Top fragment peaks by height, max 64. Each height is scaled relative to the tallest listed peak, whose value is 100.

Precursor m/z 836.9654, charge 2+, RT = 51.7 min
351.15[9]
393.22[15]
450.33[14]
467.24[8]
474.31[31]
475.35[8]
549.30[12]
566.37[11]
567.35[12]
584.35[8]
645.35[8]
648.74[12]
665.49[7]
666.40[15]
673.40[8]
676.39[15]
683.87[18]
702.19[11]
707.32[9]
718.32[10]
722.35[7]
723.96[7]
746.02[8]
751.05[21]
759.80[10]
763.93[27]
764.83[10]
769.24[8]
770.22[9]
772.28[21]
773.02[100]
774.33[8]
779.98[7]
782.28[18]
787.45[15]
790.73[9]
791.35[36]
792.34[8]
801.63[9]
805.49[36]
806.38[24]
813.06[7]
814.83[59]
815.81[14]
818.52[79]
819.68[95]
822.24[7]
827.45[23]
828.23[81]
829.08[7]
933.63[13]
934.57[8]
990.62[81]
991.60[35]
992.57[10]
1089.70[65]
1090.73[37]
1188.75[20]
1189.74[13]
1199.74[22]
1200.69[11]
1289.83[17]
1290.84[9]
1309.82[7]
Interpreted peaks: 474.31 = y4, 676.39 = y6, 805.49 = y7, 933.63 = y8, 990.62 = y9, 1089.70 = y10, 1188.75 = y11, 1289.83 = y12, 702.19 = y13++, 584.35 = b6, 1199.74 = b12, 566.37 = b6-H2O, 567.35 = b6-NH3, 665.49 = b7-H2O, 666.40 = b7-NH3, 787.45 = y7-H2O or y15++, 828.23 = precursor-H2O++, 475.35 = y4 M+1, 806.38 = y7 M+1, 934.57 = y8 M+1, 991.60 = y9 M+1, 1090.73 = y10 M+1, 1189.74 = y11 M+1, 1200.69 = b12 M+1, 1290.84 = y12 M+1
Potential peptides:
1. VGNLTVVGKESDSVLR (99%)
Modifications: none; Formula: C71H125N21O25; Share of listed intensity explained: 44%; Backbone bonds with an ion: 9 of 15; Protein: Aspartate aminotransferase, cytoplasmic (Got1, P05201); Organism: Mus musculus; Precursor neutral mass: 1671.916 Da; Order not fixed by the main ion series: V1-N3, S11-D12, S13-R16

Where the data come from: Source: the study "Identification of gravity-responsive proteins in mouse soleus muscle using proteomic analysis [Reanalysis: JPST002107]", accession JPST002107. Sampled organism(s): Mus musculus. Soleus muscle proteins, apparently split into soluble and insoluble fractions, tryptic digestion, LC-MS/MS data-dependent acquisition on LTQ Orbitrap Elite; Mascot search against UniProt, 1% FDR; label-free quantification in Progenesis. Sample details: strain: C57BL/6J; material: soleus muscle; treatment: hypergravity. The digesting enzyme was trypsin. The peptides were measured on LTQ Orbitrap Elite. Fragment tolerance: 0.5 m/z.